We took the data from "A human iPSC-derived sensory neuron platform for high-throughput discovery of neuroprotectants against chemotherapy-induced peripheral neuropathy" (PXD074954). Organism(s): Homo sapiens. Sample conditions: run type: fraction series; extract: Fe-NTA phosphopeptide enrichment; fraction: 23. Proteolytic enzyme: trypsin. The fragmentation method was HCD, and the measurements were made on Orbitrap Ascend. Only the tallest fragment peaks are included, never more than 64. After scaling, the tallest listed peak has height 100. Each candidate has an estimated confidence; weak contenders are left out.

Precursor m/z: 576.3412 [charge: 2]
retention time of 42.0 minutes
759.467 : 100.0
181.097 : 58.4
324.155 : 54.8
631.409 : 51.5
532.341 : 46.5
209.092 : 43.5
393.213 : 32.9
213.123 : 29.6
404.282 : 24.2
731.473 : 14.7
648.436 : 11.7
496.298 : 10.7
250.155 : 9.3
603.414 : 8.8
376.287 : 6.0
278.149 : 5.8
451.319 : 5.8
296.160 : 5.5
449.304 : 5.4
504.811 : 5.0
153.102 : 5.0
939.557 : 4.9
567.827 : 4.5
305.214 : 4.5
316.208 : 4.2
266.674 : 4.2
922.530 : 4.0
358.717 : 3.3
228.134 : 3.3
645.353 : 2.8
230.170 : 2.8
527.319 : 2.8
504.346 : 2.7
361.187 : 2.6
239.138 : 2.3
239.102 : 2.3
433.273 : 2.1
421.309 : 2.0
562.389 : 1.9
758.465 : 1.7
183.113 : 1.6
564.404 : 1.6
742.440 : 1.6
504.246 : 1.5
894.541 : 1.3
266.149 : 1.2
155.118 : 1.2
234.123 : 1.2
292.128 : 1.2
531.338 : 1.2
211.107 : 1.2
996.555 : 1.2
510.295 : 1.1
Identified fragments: y2 +PP (213.123) | y3 +T[Dehydrated] (296.160) | y4 +P (393.213) | b1 +[TMTpro]-V (404.282) | b2 +Q (532.341) | b3 +V (631.409) | b4 +Q (759.467) | b6 +PT[Dehydrated] (939.557) | y3-H2O (278.149) | y5-NH3 (504.246) | b4-NH3 (742.440) | b6-NH3 (922.530) | a1 (376.287) | a2 (504.346) | a3 (603.414) | a4 (731.473) | precursor-NH3++ (567.827) | internal-PT[Dehydrated]-CO (153.102) | internal-PT[Dehydrated] (181.097) | internal-QV (228.134) | tag ion (305.214)
Best candidate: [TMTpro]-VQVQPT[Dehydrated]PP - 0.90
Modified residues: a TMTpro tag on the N-terminus and dehydration on T6
Elemental formula: C47[13C]7H87N11[15N]2O14
Calculated mass: 1150.6671 Da
Bond coverage: 6 of 7
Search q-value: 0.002
Protein: Small integral membrane protein 5 (SMIM5, Q71RC9)
Protein positions: 70-77
Organism: Homo sapiens
Precursor neutral mass: 1150.668 Da
Stretches of unproven order: none